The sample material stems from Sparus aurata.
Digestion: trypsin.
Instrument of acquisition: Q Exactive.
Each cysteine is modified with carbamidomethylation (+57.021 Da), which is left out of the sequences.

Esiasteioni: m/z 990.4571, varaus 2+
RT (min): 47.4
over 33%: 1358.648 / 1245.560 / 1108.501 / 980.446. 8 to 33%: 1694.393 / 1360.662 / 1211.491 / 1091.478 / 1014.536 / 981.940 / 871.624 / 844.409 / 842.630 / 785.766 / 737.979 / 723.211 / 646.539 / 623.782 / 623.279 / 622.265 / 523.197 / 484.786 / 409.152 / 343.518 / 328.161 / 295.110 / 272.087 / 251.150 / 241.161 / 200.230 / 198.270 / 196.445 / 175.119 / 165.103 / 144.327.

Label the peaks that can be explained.
175.12 is y1 +R, 980.45 is y8, 1108.50 is y9 +Q, 1245.56 is y10 +H, 623.28 is y10++, 1358.65 is y11 +L, 295.11 is b2 +MY, 409.15 is b3 +N, 523.20 is b4 +N, 622.27 is b5 +V, 1091.48 is y9-NH3, 981.94 is precursor-NH3++, 251.15 is LH internal, 328.16 is NNV internal, 623.78 is y10++ iso1

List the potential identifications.
MYNNVLHQCEINSTTR (very high, 99%)

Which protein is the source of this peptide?
Plakophilin 3a (PKP3, A0A671U3G5), residues 659 to 674.

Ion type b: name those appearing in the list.
b2, b3, b4 and b5.